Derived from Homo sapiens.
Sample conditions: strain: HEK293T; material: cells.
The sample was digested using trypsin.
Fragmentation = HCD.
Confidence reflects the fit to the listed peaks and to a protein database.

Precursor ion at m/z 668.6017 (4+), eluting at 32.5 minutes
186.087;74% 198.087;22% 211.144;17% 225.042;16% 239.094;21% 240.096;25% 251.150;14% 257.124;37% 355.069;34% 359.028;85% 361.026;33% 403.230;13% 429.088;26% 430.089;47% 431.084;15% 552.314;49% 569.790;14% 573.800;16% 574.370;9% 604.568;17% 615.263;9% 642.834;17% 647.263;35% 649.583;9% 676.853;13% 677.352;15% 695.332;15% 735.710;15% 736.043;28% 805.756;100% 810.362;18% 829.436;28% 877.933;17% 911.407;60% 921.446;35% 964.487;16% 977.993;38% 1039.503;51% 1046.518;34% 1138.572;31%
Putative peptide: NAAPILHLSGMDVTIVKTDYEGQAK (99%)
Modifications: none
Chemical formula: C117H191N31O38S
Monoisotopic mass: 2670.3687 Da
Mass error: +3.4 ppm
Backbone bonds with an ion: 14 of 24
From protein: Acylglycerol kinase, mitochondrial (AGK, Q53H12)
Taxon: Homo sapiens
Marked peaks: 805.756 = y22+++; 186.087 = b2; 911.407 = y8; 1039.503 = y9; 977.993 = y18++; 257.124 = b3; 921.446 = y17++; 1046.518 = y19++; 1138.572 = y10; 736.043 = y20+++ M+1; 829.436 = y23+++; 240.096 = b3-NH3; 810.362 = y7; 877.933 = y16++; 604.568 = y22++++; 211.144 = int. PI; 735.710 = y20+++; 695.332 = y6; 677.352 = y12++ M+1; 251.150 = int. LH; 569.790 = y10++; 676.853 = y12++; 403.230 = y4; 574.370 = int. PILHL